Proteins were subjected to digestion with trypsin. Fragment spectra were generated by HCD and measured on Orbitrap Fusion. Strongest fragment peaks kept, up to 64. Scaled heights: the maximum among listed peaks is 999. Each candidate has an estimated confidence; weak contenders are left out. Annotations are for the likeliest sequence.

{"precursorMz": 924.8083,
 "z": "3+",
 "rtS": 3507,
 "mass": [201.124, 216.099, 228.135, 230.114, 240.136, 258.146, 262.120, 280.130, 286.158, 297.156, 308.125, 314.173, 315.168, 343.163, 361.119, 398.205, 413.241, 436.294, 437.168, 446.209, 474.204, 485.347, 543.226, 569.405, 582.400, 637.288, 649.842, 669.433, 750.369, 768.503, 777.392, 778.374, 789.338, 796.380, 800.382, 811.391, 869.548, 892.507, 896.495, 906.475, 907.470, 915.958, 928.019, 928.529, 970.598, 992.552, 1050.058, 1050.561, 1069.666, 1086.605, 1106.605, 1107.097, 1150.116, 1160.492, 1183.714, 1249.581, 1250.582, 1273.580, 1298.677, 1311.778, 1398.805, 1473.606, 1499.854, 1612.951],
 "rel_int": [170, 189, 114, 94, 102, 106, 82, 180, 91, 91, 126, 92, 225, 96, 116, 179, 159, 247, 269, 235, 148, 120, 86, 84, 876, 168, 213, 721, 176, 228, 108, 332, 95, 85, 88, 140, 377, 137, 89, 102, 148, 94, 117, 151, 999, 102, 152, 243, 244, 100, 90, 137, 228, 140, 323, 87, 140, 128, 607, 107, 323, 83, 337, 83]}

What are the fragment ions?
y4	485.35
y5 +P	582.40
y6 +S	669.43
y7 +V	768.50
y8 +T	869.55
y9 +T	970.60
y10 +V	1069.67
y11 +N	1183.71
y12 +Q	1311.78
y13 +S	1398.81
y14 +T	1499.85
y15 +L	1612.95
y17++ +GN	892.51
y18++ +A	928.02
y19++ +E	992.55
y20++ +D	1050.06
y21++ +L	1106.61
y22++ +S	1150.12
b4	361.12
b5 +L	474.20
b8 +SLD	789.34
b12	1160.49
b13 +L	1273.58
b6-H2O	543.23
a5	446.21
internal LS	201.12
internal SQ	216.10
internal NL	228.14
internal GLS-H2O	240.14
internal GLS	258.15
internal NVT-H2O	297.16
internal NVT	315.17
internal GN(deam)GL	343.16
internal PPLK	436.29
y20++ isotope	1050.56

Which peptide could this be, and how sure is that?
MGN(deam)GLSLDEAGNLTSQNVTTVSPPLKK
Match confidence: probable
Other candidates: -

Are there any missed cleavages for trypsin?
Missed cleavages: 1; C-terminal to K26.

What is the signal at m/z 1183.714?
The signal at m/z 1183.714 corresponds to y11, namely the last 11 residues (NVTTVSPPLKK), charge 1+.

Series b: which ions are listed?
b4, b5, b8, b12 and b13.